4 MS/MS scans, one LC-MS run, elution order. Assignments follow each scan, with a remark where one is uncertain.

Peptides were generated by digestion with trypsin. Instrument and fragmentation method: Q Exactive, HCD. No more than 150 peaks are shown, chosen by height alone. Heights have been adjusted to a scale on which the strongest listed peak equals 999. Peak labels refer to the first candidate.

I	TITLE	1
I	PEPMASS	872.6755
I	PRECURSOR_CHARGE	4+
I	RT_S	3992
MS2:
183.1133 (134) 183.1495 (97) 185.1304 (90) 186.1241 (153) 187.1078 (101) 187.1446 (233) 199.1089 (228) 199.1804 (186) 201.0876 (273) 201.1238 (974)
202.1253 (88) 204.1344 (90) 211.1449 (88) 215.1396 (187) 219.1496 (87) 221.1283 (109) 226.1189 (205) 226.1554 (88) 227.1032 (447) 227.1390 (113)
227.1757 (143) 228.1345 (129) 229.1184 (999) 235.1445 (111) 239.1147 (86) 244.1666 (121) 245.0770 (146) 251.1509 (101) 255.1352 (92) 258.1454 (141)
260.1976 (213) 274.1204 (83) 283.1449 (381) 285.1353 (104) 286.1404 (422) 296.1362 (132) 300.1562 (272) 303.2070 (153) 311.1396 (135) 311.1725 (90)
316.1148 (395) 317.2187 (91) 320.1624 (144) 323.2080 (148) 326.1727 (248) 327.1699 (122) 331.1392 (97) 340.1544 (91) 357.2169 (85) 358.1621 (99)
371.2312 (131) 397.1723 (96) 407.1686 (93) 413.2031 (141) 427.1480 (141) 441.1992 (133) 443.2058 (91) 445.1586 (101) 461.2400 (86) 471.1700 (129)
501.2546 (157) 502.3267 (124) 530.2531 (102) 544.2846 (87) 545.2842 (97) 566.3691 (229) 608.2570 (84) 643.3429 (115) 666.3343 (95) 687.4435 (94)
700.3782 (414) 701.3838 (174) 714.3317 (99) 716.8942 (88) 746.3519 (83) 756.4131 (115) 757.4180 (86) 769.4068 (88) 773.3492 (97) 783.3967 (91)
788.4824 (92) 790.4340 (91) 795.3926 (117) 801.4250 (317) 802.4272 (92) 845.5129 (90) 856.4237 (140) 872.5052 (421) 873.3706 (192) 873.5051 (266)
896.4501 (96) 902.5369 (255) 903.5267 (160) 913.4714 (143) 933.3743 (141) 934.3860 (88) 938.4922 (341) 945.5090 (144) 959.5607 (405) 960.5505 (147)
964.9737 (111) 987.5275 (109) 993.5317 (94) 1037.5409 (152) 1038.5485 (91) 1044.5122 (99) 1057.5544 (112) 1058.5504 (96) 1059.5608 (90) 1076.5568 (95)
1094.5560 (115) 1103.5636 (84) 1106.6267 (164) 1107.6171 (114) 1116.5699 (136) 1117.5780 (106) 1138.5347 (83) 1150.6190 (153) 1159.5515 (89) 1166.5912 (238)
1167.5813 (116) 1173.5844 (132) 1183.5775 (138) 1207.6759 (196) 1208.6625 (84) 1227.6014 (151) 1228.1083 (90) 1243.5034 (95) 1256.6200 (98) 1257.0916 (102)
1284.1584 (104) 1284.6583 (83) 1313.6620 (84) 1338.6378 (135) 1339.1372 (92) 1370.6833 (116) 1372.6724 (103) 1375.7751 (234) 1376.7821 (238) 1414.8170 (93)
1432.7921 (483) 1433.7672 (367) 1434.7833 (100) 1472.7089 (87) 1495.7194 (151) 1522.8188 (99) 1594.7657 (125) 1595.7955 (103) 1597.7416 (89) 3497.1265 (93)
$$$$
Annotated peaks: a2 201.1238, a2 iso1 202.1253, b2 229.1184, y2 260.1976, internal DLG 286.1404, internal GTH 296.1362, b3 300.1562, internal AED 316.1148, internal GVY 320.1624, internal PQT 327.1699, internal EDL-18 340.1544, internal EDL 358.1621, y3-18 371.2312, internal GTHF 443.2058, internal EAED 445.1586, y4 502.3267, y5 687.4435, b7 714.3317, y13^2 716.8942, y6 788.4824, y14^2 790.4340, b8-18 795.3926, y7 845.5129, y8 902.5369, y9 959.5607, y10 1106.6267, y11 1207.6759, y21^2 1256.6200, y13 1432.7921, y25^2 1472.7089, y27^2 1594.7657
Best hit: VEAEDLGVYYC[Carbamidomethyl]WQGTHFPQTFGGGTK[Carbamidomethyl]LEIK (about even, 40%)

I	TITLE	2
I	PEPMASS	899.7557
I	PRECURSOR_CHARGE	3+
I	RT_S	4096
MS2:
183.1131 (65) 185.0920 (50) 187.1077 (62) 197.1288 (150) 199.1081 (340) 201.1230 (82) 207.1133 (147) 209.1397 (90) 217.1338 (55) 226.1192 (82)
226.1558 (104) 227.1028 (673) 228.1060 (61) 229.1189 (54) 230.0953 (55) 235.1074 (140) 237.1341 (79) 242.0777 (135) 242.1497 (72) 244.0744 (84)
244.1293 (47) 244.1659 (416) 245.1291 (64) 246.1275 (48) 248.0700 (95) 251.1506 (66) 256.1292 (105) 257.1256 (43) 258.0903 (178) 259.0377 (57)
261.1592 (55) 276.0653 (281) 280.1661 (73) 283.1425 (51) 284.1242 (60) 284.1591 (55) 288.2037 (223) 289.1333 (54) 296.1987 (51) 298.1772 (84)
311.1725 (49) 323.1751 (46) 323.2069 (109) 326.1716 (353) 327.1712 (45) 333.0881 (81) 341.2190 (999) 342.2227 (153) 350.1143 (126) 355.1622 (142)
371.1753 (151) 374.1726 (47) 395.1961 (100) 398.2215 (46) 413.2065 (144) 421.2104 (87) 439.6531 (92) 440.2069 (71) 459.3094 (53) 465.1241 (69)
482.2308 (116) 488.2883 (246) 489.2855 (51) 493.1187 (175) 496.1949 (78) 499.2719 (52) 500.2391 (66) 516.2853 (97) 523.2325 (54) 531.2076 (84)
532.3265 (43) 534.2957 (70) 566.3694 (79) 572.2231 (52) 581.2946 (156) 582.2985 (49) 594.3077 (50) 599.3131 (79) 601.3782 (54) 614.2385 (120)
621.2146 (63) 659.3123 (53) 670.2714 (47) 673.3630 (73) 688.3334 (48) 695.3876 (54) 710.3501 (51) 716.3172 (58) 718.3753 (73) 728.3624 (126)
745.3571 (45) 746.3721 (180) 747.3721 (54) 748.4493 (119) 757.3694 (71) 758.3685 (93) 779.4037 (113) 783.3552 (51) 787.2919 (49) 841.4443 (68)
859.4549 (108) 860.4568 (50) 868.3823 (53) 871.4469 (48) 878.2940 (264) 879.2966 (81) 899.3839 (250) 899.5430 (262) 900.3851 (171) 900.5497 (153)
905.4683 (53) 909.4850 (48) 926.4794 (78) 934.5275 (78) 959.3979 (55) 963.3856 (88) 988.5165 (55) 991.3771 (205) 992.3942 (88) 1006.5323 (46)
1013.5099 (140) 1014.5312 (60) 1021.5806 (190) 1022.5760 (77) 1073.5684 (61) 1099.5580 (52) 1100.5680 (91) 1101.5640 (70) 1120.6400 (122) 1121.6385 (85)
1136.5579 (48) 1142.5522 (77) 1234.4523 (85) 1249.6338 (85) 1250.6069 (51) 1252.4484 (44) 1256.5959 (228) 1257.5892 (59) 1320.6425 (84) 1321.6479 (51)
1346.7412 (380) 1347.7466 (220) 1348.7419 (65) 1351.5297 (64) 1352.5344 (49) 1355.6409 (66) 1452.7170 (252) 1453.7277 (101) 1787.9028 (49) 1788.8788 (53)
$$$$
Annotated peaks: y2-18 226.1558, y2 244.1659, a2 248.0700, b2 276.0653, internal TVP-18 280.1661, internal TVP 298.1772, y3-18 323.2069, internal VPE 326.1716, b3 333.0881, y3 341.2190, y3 iso1 342.2227, internal PC[Carbamidomethyl]I 371.1753, internal PEVS 413.2065, internal SSVF 421.2104, b7^2 439.6531, a4 465.1241, y4 488.2883, b4 493.1187, b8^2 496.1949, internal KPC[Carbamidomethyl]I 499.2719, internal PEVSS 500.2391, internal PC[Carbamidomethyl]IC[Carbamidomethyl] 531.2076, y5 601.3782, b5 621.2146, y6 748.4493, b7 878.2940, b7 iso1 879.2966, a8 963.3856, b8 991.3771, y9 1021.5806, y9 iso1 1022.5760, y10 1120.6400, y10 iso1 1121.6385, b10-18 1234.4523, b10 1252.4484, y12 1346.7412, y12 iso1 1347.7466, y12 iso2 1348.7419, b11 1351.5297, b11 iso1 1352.5344
Best hit: DC[Carbamidomethyl]GC[Carbamidomethyl]KPC[Carbamidomethyl]IC[Carbamidomethyl]TVPEVSSVFIFPPK (almost certain, 99%)
Elemental formula: C118H185N29O35S4 | Cleavages seen: 15 of 22

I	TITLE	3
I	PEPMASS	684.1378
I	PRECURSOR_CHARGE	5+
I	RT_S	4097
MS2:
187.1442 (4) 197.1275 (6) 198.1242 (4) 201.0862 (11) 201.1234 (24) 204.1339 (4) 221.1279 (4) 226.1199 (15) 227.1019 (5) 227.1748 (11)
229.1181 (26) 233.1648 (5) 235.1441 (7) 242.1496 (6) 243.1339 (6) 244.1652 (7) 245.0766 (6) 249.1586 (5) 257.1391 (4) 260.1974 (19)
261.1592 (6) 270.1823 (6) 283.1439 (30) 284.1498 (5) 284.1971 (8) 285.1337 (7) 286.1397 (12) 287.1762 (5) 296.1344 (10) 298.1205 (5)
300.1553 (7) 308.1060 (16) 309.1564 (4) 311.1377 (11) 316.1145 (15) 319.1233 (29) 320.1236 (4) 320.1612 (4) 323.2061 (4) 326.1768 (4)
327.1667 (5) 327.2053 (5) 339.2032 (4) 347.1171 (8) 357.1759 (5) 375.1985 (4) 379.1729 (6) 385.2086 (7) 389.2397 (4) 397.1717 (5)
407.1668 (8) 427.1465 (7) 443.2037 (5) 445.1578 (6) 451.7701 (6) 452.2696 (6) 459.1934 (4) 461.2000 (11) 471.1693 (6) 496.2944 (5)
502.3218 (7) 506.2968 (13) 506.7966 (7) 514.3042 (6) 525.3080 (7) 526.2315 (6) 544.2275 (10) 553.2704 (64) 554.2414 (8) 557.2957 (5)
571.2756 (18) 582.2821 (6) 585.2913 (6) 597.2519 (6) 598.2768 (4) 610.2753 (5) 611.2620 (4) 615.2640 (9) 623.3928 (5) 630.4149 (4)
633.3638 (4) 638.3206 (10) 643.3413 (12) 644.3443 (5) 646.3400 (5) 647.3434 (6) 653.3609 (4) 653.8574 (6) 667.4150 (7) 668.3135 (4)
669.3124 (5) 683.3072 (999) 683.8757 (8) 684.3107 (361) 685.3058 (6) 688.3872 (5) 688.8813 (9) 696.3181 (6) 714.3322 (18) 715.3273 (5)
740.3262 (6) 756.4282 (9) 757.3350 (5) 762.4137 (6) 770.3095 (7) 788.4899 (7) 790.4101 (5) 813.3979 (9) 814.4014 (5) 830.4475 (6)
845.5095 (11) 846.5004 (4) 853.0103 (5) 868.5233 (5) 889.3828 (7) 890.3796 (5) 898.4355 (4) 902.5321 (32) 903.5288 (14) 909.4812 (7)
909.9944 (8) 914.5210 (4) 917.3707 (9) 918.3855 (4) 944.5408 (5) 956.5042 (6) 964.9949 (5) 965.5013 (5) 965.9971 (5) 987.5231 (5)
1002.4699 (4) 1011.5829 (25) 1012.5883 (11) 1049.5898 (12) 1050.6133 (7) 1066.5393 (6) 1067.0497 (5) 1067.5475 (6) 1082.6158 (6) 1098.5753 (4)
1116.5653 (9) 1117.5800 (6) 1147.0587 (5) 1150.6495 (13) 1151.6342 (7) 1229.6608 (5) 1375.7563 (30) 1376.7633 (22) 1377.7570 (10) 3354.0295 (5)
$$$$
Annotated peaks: y2 260.1974, y3 389.2397, y9^2 451.7701, y9^2 iso1 452.2696, y4 502.3218, y10^2 525.3080, y5 630.4149, y7 788.4899, y8 845.5095, y9 902.5321, y9 iso1 903.5288, y11 1150.6495
Best hit: MEAEDLGIYFC[Carbamidomethyl]SQTTHVPWTFGGGTKLEIK as its M+1 isotope (about even, 60%)

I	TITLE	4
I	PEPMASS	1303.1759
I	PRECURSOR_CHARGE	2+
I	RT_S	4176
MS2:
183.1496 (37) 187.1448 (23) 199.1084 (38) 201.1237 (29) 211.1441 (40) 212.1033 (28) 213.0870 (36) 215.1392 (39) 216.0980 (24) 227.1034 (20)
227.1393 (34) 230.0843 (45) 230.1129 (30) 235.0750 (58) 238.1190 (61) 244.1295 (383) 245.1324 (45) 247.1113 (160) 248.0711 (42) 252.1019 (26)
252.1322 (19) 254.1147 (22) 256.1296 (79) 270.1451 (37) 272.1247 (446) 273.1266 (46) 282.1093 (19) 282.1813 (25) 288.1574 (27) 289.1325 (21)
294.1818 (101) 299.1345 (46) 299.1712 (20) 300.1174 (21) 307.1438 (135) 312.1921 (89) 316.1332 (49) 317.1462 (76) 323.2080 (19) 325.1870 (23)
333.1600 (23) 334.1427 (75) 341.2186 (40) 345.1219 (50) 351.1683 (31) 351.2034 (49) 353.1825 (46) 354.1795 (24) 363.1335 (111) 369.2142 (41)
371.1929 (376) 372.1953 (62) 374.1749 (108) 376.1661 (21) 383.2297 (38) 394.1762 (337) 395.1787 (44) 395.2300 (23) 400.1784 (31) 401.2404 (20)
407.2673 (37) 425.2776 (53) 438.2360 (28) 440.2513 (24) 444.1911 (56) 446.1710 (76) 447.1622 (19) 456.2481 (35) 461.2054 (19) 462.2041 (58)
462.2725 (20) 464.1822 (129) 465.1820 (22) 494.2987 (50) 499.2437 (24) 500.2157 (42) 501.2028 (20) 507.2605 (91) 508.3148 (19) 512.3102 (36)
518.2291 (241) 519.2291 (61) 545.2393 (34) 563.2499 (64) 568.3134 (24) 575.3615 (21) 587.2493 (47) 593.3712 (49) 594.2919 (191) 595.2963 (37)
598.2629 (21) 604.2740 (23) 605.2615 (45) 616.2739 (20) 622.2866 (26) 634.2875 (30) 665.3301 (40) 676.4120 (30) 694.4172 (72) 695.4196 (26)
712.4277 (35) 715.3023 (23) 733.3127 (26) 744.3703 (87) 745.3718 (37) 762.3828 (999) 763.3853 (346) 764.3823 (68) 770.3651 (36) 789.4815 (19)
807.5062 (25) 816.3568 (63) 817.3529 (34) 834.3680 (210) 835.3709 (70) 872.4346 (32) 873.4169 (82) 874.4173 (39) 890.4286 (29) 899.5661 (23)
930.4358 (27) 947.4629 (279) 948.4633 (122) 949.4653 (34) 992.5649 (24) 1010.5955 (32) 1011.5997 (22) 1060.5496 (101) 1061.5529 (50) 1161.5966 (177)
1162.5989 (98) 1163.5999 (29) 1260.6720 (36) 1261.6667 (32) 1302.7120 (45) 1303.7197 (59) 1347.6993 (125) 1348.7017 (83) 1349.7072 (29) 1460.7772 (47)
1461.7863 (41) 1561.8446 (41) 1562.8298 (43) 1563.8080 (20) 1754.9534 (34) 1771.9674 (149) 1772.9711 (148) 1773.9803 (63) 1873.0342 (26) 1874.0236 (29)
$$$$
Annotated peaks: -
Best hit: not identified